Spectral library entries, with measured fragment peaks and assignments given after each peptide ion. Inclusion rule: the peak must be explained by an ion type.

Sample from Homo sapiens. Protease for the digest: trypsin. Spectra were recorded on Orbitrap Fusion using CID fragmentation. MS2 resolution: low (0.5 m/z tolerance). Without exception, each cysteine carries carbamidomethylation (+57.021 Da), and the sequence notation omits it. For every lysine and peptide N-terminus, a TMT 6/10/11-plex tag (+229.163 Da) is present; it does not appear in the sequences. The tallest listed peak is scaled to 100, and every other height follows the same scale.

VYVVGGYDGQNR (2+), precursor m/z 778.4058
301.2/17(a1) 329.2/32(b1) 457.2/13(y4-17) 474.3/100(y4) 475.3/10(y4+i)
492.3/47(b2) 563.2/12(a3) 591.3/48(b3) 592.3/16(b3+i) 690.4/48(b4)
691.3/11(b4+i) 729.6/18(b5-18) 734.2/23(y6-18) 769.6/97(precursor-18^2) 804.2/12(b6)
866.3/57(y8) 965.2/42(y9) 1064.3/26(y10) 1065.2/10(y10+i) 1082.4/82(b8)
1083.3/15(b8+i) 1227.3/37(y11) 1228.4/32(y11+i) 1381.5/11(b11)
Certainty: 99%

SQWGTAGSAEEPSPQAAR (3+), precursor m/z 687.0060
363.8/14(y7^2) 529.4/41(b9-18^2) 571.6/4(y11^2) 603.1/36(b10^2) 629.3/19(y6)
658.4/35(b11-18^2) 667.4/55(b11^2) 726.3/100(y7) 727.5/25(y7+i) 789.3/10(b5)
790.5/3(b5+i) 855.3/16(y8) 856.3/4(y8+i) 860.3/12(b6) 942.9/10(b17^2)
984.3/15(y9) 985.4/5(y9+i) 1004.3/9(b8) 1005.3/5(b8+i) 1333.5/8(b11)
1334.5/5(b11+i)
Certainty: 99%

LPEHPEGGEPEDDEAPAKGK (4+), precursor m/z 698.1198
343.3/8(b1) 433.4/2(y2) 467.0/9(b6^2) 480.1/22(y5^2) 515.5/14(y6^2)
539.1/9(y11^3) 569.4/10(b3) 580.0/23(y7^2) 588.5/36(b9^2) 678.4/11(a4)
706.4/19(b4) 707.4/6(b4+i) 759.2/11(b12^2 or y10^2) 808.2/100(y11^2) 816.5/10(b13^2 or y19^3)
872.6/9(y12^2) 929.9/13(y14^2) 994.0/4(y15^2)
Certainty: 99%

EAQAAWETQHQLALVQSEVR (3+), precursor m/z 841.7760
618.3/25(y5) 619.4/9(y5+i) 640.5/30(y11^2) 691.7/48(b10^2) 700.3/94(b5)
717.3/33(y6) 718.4/9(y6+i) 755.2/61(b11^2 or y13^2) 812.1/100(b12^2) 830.2/68(y7)
847.9/31(b13^2) 886.2/17(b6) 887.2/9(b6+i) 901.4/53(y8) 902.5/28(y8+i)
904.2/65(b14^2) 953.6/29(b15^2) 1014.3/62(y9) 1126.0/34(b18^2) 1142.3/32(y10)
1143.2/23(y10+i) 1175.2/13(b19^2) 1244.4/25(b9) 1245.4/18(b9+i) 1279.5/19(y11)
1280.5/15(y11+i)
Certainty: 99%

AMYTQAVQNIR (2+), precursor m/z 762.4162
273.2/18(a1) 301.3/47(b1) 385.2/8(y3-17) 402.3/5(y3) 404.1/27(a2)
432.3/60(b2) 433.3/6(b2+i) 512.4/5(y4-18) 530.3/21(y4) 567.3/24(a3)
595.4/62(b3) 596.5/4(b3+i) 629.3/22(y5) 630.3/4(y5+i) 668.2/7(a4)
678.3/7(b4-18) 696.3/33(b4) 697.5/5(b4+i) 700.4/38(y6) 701.4/7(y6+i)
806.3/9(b5-18) 824.4/58(b5) 828.3/35(y7) 829.5/5(y7+i) 895.4/100(b6)
929.5/84(y8) 994.4/99(b7) 1092.3/86(y9) 1093.5/26(y9+i) 1122.5/42(b8)
1223.4/88(y10) 1224.4/22(y10+i) 1236.4/31(b9) 1237.3/6(b9+i) 1349.6/25(b10)
1350.6/8(b10+i)
Certainty: 99%